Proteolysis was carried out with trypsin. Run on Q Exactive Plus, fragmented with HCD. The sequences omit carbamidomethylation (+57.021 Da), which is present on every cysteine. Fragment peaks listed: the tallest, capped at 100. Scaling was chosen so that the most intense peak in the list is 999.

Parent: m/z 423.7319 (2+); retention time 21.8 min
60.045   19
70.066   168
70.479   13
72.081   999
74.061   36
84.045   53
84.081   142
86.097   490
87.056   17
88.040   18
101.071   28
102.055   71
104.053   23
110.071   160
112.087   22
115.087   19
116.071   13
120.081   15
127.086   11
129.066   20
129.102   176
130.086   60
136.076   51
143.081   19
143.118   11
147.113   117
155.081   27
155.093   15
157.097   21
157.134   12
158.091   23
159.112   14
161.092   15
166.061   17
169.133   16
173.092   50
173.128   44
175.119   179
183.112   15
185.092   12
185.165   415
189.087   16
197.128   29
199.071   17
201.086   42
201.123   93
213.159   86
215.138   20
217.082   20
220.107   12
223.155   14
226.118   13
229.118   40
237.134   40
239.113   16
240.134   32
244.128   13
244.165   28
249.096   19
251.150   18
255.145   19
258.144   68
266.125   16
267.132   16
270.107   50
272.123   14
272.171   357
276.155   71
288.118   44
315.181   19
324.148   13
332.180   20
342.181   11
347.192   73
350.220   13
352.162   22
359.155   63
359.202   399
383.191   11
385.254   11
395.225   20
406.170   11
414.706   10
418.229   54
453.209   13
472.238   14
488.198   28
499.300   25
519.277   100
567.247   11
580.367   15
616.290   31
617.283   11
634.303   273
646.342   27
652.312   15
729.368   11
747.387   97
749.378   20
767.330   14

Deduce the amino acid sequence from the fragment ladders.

Neutral precursor mass: 845.449 Da, from m/z 423.7319 at charge 2+.

The y-ion series, read from the C-terminus, with a start of 19.018 (water plus a proton):
y1 147.113: +128.095 = K
y2 276.155: +129.042 = E
y3 347.192: +71.037 = A
y4 418.229: +71.037 = A
y5 519.277: +101.048 = T
y6 634.303: +115.026 = D
y7 747.387: +113.084 = L/I
Mass difference, last y ion to MH+: 99.07 = V

The spectrum is assigned to VLDTAAEK, calculated mass 845.449 Da. Note that the steps do not separate L from I.

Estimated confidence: confident
Fragment annotation: imm. V 72.081, imm. T 74.061, imm. E-H2O 84.045, imm. K-NH3 84.081, imm. L/I 86.097, imm. D 88.040, imm. E 102.055, int(AA-CO) 115.087, y1-H2O 129.102, y1-NH3 130.086, int(AA) 143.081, y1 147.113, int(TA-H2O) 155.081, int(TA) 173.092, a2 185.165, int(DT-CO) 189.087, int(DT-H2O) 199.071, int(AE) 201.086, int(LD-CO) 201.123, b2 213.159, int(DT) 217.082, int(TAA-H2O) 226.118, int(LD) 229.118, int(TAA) 244.128, y2-H2O 258.144, int(DTA-H2O) 270.107, int(AAE) 272.123, y2 276.155, int(DTA) 288.118, y3 347.192, int(DTAA) 359.155, y4 418.229, y5 519.277, y6-H2O 616.290, y6-NH3 617.283, y6 634.303, y7 747.387